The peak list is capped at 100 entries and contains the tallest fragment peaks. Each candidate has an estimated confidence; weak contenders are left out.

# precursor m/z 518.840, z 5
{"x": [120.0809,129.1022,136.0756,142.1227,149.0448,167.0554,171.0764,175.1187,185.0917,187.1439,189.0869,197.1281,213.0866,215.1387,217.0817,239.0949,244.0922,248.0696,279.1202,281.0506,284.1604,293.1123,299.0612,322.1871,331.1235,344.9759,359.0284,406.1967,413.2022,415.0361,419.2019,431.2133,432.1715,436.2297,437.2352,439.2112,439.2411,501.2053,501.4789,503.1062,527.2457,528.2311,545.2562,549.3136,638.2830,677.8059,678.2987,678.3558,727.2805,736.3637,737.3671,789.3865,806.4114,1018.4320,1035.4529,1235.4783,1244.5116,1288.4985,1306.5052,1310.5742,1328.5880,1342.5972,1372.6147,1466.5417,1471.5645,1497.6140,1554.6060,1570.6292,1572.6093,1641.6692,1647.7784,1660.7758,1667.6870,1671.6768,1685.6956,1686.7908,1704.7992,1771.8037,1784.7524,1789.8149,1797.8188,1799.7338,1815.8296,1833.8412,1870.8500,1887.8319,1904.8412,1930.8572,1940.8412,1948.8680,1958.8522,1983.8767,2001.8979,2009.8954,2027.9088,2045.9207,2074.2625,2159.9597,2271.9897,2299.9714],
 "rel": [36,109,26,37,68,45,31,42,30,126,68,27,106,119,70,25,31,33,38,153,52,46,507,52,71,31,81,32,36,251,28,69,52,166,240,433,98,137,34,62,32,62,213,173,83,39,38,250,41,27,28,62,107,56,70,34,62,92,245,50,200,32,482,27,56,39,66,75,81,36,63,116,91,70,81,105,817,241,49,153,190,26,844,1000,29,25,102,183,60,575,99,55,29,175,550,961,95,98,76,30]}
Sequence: none found

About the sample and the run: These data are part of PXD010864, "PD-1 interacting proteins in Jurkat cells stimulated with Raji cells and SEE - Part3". Sample source (organism): Homo sapiens. Sample details: strain: Jurkat T cells with Raji B cells; material: cell lysate; extract: Strep-Tactin affinity purification of PD-1 complexes. Enzyme used for proteolysis: trypsin. Measurements were performed with Orbitrap Fusion Lumos as the instrument. Fragment peaks have been charge-reduced to 1+ wherever their charge could be determined.